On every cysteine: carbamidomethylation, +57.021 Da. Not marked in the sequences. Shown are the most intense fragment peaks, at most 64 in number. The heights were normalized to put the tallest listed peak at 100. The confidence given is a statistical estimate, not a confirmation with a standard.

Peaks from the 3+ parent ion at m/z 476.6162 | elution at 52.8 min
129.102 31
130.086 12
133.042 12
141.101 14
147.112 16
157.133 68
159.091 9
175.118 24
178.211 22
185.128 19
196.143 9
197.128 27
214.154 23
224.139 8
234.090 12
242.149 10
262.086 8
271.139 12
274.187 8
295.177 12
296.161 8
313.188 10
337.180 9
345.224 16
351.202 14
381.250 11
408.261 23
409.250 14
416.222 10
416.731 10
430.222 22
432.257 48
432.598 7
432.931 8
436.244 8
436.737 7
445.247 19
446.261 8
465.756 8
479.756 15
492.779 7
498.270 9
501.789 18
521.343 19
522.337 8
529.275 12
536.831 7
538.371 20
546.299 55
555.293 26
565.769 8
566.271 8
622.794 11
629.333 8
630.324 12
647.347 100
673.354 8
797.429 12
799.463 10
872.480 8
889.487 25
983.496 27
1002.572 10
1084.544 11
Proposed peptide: QLALLK[+114.0429]TNSAVR
Match probability: 99%
Monoisotopic mass: 1426.8256 Da | Error: +0.8 ppm | Intensity explained: 55% | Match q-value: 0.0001 | Source protein: Eukaryotic translation initiation factor 3 subunit I (EIF3I, Q13347) | Measured neutral mass: 1426.827 Da
Assignments: 157.13 -> LA-CO internal, 175.12 -> y1, 185.13 -> LA internal, 214.15 -> a2, 224.14 -> b2-H2O, 242.15 -> b2, 274.19 -> y2, 295.18 -> b3-H2O, 296.16 -> b3-NH3, 313.19 -> b3, 345.22 -> y3, 408.26 -> b4-H2O, 409.25 -> b4-NH3, 432.26 -> y4, 436.24 -> y7-H2O²⁺, 436.74 -> y7-NH3²⁺, 445.25 -> y7²⁺, 492.78 -> y8-H2O²⁺, 501.79 -> y8²⁺, 521.34 -> b5-H2O, 529.28 -> y5-NH3, 546.30 -> y5, 629.33 -> y6-H2O, 630.32 -> y6-NH3, 647.35 -> y6, 889.49 -> y7, 1002.57 -> y8

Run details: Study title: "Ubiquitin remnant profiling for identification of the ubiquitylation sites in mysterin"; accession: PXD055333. The sample was sourced from Homo sapiens. Recorded for this sample: strain: HEK293T; material: cells; genotype: mysterin RING finger mutant (H4014N) overexpression; extract: K-ε-GG ubiquitin remnant peptide enrichment. The protease used was trypsin. Instrument and fragmentation method: Orbitrap Fusion Lumos, HCD.